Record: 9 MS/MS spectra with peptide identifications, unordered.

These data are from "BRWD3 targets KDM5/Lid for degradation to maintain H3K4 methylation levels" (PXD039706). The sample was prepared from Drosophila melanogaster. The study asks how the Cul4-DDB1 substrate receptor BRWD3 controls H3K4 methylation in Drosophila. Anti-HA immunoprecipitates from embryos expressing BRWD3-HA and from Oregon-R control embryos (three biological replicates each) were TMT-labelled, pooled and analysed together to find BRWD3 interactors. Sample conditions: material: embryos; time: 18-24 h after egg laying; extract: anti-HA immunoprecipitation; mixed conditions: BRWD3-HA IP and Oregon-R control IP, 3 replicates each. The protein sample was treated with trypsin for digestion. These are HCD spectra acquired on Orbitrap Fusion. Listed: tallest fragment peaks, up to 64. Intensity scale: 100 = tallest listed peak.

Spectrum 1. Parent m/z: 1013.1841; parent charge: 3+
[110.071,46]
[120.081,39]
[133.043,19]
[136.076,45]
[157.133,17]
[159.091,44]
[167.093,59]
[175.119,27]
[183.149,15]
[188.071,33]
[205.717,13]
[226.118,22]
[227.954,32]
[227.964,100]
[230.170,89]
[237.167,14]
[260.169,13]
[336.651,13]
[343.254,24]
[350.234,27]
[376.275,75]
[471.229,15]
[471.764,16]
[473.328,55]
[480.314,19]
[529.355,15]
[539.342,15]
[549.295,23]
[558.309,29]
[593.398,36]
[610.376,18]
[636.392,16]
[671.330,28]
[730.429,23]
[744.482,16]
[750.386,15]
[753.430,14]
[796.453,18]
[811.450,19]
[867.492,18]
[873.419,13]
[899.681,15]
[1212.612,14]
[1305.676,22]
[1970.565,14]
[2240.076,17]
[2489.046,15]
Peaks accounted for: y1 +K[+229.1629] (376.275) | y2 +Y (539.342) | y3 +A (610.376) | y4 +W (796.453) | y5 +A (867.492) | b1 +[+229.1629]-L (343.254) | b2 +H (480.314) | b3 +L (593.398) | b7++ (549.295) | b8 +D (1212.612) | b9++ +E (671.330) | immonium H (110.071) | immonium Y (136.076) | immonium W (159.091) | tag ion (230.170)
Peptide: [+229.1629]-LHLPEDYDEWSAVAISDAWAYK[+229.1629]
Assignment confidence: 99%
Theoretical neutral mass: 3036.5275 Da; Explained intensity: 40%; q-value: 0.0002; Source protein: Guanine nucleotide-binding protein-like 1 (Ns4, Q9VIJ9); Organism: Drosophila melanogaster; Residues whose order the peaks leave open: P4-Y7, W10-D17

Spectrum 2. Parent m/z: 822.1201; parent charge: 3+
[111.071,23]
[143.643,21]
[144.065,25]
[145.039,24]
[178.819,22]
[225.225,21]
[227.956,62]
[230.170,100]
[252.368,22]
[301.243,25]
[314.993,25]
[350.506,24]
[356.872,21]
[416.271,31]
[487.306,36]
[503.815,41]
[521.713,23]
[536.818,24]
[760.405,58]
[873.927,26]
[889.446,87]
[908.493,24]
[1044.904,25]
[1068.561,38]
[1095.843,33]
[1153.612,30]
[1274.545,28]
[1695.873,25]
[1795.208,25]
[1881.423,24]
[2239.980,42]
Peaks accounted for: y6++ (503.815) | y17++ (1068.561) | b2 +[+229.1629]-VS (416.271) | b3 +A (487.306) | b6 +SAD (760.405) | b7 +E (889.446) | b13++ (908.493) | a1 (301.243) | tag ion (230.170)
Peptide: [+229.1629]-VSASADELVNNEK[+229.1629]PITYR
Assignment confidence: 90%
Theoretical neutral mass: 2463.3375 Da; Explained intensity: 43%; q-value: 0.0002; Source protein: Cytokine receptor (dome, Q9VWE0); Organism: Drosophila melanogaster; Residues whose order the peaks leave open: S4-D6, L8-E12, P14-R18

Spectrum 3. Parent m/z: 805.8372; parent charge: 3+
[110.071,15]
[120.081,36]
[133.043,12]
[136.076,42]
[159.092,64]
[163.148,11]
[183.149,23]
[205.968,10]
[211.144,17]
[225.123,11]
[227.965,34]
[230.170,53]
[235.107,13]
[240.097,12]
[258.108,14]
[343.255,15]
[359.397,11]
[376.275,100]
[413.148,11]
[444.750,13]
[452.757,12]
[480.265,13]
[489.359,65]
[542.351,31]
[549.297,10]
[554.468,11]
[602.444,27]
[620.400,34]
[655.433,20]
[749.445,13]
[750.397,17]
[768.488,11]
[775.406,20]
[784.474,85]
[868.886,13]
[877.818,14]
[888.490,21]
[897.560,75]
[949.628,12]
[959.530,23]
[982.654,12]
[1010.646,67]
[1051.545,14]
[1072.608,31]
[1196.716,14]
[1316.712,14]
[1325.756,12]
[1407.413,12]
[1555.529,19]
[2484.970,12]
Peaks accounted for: y1 +K[+229.1629] (376.275) | y2 +I (489.359) | y3 +L (602.444) | y6 +SFL (949.628) | b5 (775.406) | b6 +L (888.490) | b7 +A (959.530) | b8 +L (1072.608) | immonium F (120.081) | tag ion (230.170)
Peptide: [+229.1629]-SISEELALPILASFLLIK[+229.1629]
Assignment confidence: 90%
Theoretical neutral mass: 2414.4806 Da; Explained intensity: 31%; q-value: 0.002; Source protein: Serine/threonine-protein kinase ATM (tefu, Q5EAK6); Organism: Drosophila melanogaster; Residues whose order the peaks leave open: S1-E5, P9-A12, S13-L15

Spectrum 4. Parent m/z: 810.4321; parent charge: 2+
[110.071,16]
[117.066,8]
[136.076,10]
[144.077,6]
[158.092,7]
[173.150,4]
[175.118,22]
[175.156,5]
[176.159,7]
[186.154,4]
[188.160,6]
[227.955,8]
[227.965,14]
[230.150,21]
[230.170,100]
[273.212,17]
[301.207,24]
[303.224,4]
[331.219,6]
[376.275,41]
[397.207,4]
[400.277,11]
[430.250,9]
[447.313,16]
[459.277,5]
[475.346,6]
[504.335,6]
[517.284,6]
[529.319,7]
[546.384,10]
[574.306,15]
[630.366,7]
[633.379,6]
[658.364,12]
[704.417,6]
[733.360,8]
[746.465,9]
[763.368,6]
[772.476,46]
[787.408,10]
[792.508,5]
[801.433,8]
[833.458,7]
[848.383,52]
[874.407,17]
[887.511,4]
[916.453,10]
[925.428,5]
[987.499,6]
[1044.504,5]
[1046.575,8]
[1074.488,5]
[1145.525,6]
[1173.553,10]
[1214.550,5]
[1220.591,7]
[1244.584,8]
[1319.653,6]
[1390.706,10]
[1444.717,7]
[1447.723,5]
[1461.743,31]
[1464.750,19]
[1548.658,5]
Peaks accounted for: y1 +K[+229.1629] (376.275) | y2 +V (475.346) | y3 +A (546.384) | y5 +PE (772.476) | y6 +D (887.511) | y10 (1319.653) | b1 +[+229.1629]-A (301.207) | b2 +E (430.250) | b3 +S (517.284) | b5 +SE (733.360) | b6 +D (848.383) | b8 +PE (1074.488) | b9 +A (1145.525) | b10 +V (1244.584) | a1 (273.212) | precursor-H2O++ (801.433) | int PEAV (397.207) | tag ion (230.170)
Peptide: [+229.1629]-AESSEDPEAVK[+229.1629]
Assignment confidence: 99%
Theoretical neutral mass: 1618.8456 Da; Explained intensity: 46%; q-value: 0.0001; Residues whose order the peaks leave open: S4-E5, P7-E8

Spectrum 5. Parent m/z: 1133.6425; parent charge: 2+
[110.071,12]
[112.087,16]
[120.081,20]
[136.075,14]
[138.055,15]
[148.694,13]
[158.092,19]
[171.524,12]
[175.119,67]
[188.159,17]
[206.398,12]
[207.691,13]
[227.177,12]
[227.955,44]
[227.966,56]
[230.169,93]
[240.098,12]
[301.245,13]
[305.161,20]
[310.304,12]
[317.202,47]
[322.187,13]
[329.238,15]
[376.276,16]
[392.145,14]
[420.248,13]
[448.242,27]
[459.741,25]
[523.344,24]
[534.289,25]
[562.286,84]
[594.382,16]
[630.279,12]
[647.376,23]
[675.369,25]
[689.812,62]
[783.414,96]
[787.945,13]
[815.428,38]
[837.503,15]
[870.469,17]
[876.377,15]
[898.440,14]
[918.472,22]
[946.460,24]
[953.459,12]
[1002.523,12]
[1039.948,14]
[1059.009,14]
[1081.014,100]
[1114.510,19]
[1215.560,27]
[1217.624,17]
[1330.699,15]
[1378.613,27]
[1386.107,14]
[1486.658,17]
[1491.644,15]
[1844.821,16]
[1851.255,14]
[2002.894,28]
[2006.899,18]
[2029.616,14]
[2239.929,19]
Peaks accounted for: y1 +K[+229.1629] (376.276) | y2 +F (523.344) | y3 +A (594.382) | y6 +SGV (837.503) | b1 +[+229.1629]-V (329.238) | b8 (1002.523) | b10 +SQ (1217.624) | b11 +L (1330.699) | a1 (301.245) | immonium F (120.081) | tag ion (230.169)
Peptide: [+229.1629]-VTGGSLEESQLVSGVAFK[+229.1629]
Assignment confidence: 90%
Theoretical neutral mass: 2265.2622 Da; Explained intensity: 16%; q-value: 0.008; Source protein: T-complex protein 1 subunit eta (CCT7, Q9VHL2); Organism: Drosophila melanogaster; Residues whose order the peaks leave open: T2-E8, S9-Q10, S13-V15

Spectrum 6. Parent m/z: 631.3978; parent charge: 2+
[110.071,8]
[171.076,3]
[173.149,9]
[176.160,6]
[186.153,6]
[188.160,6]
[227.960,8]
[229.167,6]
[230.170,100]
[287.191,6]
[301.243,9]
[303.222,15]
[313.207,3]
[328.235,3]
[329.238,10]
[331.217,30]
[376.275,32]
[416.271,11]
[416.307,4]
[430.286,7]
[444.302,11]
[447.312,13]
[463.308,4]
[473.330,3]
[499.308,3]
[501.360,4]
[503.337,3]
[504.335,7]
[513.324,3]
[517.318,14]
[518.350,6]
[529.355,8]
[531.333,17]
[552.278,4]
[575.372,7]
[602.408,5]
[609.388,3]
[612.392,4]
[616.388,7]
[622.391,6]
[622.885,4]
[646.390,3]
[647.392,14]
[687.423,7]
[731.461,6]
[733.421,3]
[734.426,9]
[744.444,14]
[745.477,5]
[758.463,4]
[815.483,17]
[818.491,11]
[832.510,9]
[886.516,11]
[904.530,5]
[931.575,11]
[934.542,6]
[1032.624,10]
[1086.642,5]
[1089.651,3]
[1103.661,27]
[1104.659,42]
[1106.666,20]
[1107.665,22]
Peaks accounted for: y1 +K[+229.1629] (376.275) | y2 +A (447.312) | y3 +A (518.350) | y5 +VN (731.461) | y6 +S (818.491) | y7 +L (931.575) | b1 +[+229.1629]-T (331.217) | b2 +L (444.302) | b3 +S (531.333) | b5 +VN (744.444) | b6 +A (815.483) | b7 +A (886.516) | y2-NH3 (430.286) | b3-H2O (513.324) | b4-H2O (612.392) | a1 (303.222) | a2 (416.307) | a3 (503.337) | precursor-H2O++ (622.391) | precursor-NH3++ (622.885) | tag ion (230.170)
Peptide: [+229.1629]-TLSVNAAK[+229.1629]
Assignment confidence: 99%
Theoretical neutral mass: 1260.7807 Da; Explained intensity: 48%; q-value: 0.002; Source protein: T-complex protein 1 subunit alpha (CCT1, P12613); Organism: Drosophila melanogaster; Residues whose order the peaks leave open: V4-N5

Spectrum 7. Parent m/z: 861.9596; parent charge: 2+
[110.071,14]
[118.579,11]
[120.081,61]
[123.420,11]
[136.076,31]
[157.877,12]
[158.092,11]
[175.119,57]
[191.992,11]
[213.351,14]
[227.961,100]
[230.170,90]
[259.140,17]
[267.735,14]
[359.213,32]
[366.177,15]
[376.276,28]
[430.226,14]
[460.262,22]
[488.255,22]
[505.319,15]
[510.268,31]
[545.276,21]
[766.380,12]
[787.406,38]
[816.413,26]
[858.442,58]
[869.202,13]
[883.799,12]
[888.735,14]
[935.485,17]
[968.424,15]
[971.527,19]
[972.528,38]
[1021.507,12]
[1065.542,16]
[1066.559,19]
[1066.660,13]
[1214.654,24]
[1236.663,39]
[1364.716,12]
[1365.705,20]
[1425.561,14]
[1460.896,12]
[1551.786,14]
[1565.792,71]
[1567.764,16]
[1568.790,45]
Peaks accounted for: y1 +R (175.119) | y4 +AYT (510.268) | y12 (1364.716) | b1 +[+229.1629]-E (359.213) | b2 +E (488.255) | b3 +G (545.276) | b5 +IE (787.406) | b6 +A (858.442) | b7 +L (971.527) | y1-NH3 (158.092) | y2-NH3 (259.140) | a2 (460.262) | immonium Y (136.076) | tag ion (230.170)
Peptide: [+229.1629]-EEGIEALLEAYTR
Assignment confidence: 99%
Theoretical neutral mass: 1721.9039 Da; Explained intensity: 37%; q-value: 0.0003; Residues whose order the peaks leave open: I4-E5, L8-E9, A10-T12

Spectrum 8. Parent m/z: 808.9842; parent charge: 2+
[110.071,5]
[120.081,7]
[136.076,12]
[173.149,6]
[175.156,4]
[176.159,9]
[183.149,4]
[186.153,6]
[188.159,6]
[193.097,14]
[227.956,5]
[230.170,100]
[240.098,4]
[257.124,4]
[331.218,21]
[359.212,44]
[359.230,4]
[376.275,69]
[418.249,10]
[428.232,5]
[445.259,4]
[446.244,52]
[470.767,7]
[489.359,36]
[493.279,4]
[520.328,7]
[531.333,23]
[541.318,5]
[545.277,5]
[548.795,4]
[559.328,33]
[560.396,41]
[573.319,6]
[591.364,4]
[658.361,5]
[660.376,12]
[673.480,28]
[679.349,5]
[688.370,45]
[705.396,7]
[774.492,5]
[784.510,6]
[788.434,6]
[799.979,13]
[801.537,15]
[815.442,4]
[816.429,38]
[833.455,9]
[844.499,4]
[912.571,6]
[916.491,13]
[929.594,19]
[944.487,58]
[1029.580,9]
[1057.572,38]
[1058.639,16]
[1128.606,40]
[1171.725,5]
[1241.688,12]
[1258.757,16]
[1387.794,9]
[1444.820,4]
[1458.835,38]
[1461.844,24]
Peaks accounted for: y1 +K[+229.1629] (376.275) | y2 +L (489.359) | y3 +A (560.396) | y4 +L (673.480) | y5 +Q (801.537) | y6 +Q (929.594) | y7 +E (1058.639) | y8 +I (1171.725) | y9 +S (1258.757) | b1 +[+229.1629]-E (359.212) | b2 +S (446.244) | b3 +I (559.328) | b4 +E (688.370) | b5 +Q (816.429) | b6 +Q (944.487) | b7 +L (1057.572) | b8 +A (1128.606) | b9 +L (1241.688) | y5-NH3 (784.510) | y6-NH3 (912.571) | b2-H2O (428.232) | b3-H2O (541.318) | a1 (331.218) | a2 (418.249) | a3 (531.333) | a4 (660.376) | a5 (788.434) | a6 (916.491) | a7 (1029.580) | precursor-H2O++ (799.979) | int QQ (257.124) | tag ion (230.170)
Peptide: [+229.1629]-ESIEQQLALK[+229.1629]
Assignment confidence: 99%
Theoretical neutral mass: 1615.9551 Da; Explained intensity: 78%; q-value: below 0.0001; Source protein: Restin homolog (CLIP-190, Q9VJE5); Organism: Drosophila melanogaster; Residues whose order the peaks leave open: none

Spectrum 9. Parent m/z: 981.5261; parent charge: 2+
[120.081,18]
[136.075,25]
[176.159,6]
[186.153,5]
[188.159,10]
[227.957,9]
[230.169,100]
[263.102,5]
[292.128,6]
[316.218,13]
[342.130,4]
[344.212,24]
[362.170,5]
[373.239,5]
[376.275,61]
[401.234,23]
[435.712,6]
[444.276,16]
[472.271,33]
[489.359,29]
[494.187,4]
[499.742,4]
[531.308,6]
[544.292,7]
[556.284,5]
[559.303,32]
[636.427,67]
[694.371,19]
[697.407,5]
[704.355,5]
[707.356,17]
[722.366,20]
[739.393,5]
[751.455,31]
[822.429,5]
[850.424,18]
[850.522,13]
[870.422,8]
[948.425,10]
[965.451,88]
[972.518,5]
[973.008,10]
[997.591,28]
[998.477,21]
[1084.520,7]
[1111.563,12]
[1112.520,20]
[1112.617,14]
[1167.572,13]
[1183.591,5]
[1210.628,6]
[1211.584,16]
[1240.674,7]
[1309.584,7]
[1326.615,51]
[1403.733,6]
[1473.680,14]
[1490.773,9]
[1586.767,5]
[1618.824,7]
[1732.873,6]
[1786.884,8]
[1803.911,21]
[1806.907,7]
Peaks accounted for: y1 +K[+229.1629] (376.275) | y2 +L (489.359) | y3 +F (636.427) | y4 +D (751.455) | y5 +V (850.522) | y6 +F (997.591) | y7 +D (1112.617) | y8 +Q (1240.674) | y9 +Y (1403.733) | y10 +S (1490.773) | y12 +GA (1618.824) | b1 +[+229.1629]-N (344.212) | b2 +G (401.234) | b3 +A (472.271) | b4 +S (559.303) | b5 +Y (722.366) | b6 +Q (850.424) | b7 +D (965.451) | b8 +F (1112.520) | b9 +V (1211.584) | b10 +D (1326.615) | b11 +F (1473.680) | b12 +L (1586.767) | b5-H2O (704.355) | b7-NH3 (948.425) | b10-NH3 (1309.584) | a1 (316.218) | a2 (373.239) | a3 (444.276) | a4 (531.308) | a5 (694.371) | a6 (822.429) | a8 (1084.520) | a9 (1183.591) | precursor-H2O++ (972.518) | precursor-NH3++ (973.008) | int DF (263.102) | int YQ (292.128) | int DFV (362.170) | int SYQD (494.187) | immonium F (120.081) | immonium Y (136.075) | tag ion (230.169)
Peptide: [+229.1629]-NGASYQDFVDFLK[+229.1629]
Assignment confidence: 99%
Theoretical neutral mass: 1961.0300 Da; Explained intensity: 83%; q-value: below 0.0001; Source protein: Tiggrin (Tig, Q9VMD9); Organism: Drosophila melanogaster; Residues whose order the peaks leave open: none